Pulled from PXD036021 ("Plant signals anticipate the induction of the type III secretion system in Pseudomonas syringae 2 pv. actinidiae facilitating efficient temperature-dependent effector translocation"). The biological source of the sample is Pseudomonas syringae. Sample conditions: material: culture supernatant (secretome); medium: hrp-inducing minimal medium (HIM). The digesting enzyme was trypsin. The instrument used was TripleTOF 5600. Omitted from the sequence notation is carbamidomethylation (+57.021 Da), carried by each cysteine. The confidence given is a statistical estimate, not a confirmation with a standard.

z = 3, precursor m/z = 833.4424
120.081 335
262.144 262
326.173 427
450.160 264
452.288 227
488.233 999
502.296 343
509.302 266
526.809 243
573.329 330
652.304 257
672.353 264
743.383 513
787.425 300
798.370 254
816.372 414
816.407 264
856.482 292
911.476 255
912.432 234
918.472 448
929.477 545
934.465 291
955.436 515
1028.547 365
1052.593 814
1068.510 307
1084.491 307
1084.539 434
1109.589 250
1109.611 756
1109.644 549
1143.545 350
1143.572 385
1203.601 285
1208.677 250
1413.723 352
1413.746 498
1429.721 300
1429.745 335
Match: QPDGSLAFLVDFVGPVLAALPEDK
Probability correct: 0.99
Other candidates: none
PTMs: none
Molecular formula: C116H180N26O35
Explained intensity: 53%
Cleavages seen: 12 of 23
Peak labels:
120.081 335 Imm-F
262.144 262 y2
326.173 427 ?
450.160 264 ?
452.288 227 int(PVLAA)
488.233 999 y4
502.296 343 ?
509.302 266 ?
526.809 243 y10^2
573.329 330 ?
652.304 257 b7-NH3
672.353 264 y6
743.383 513 y7
787.425 300 ?
798.370 254 b8-H2O
816.372 414 b8
816.407 264 ?
856.482 292 y8
911.476 255 b9-H2O
912.432 234 b9-NH3
918.472 448 ?
929.477 545 b9
934.465 291 ?
955.436 515 ?
1028.547 365 b10
1052.593 814 y10
1068.510 307 ?
1084.491 307 ?
1084.539 434 ?
1109.589 250 ?
1109.611 756 y11
1109.644 549 ?
1143.545 350 ?
1143.572 385 b11
1203.601 285 ?
1208.677 250 y12
1413.723 352 ?
1413.746 498 ?
1429.721 300 b14-NH3
1429.745 335 ?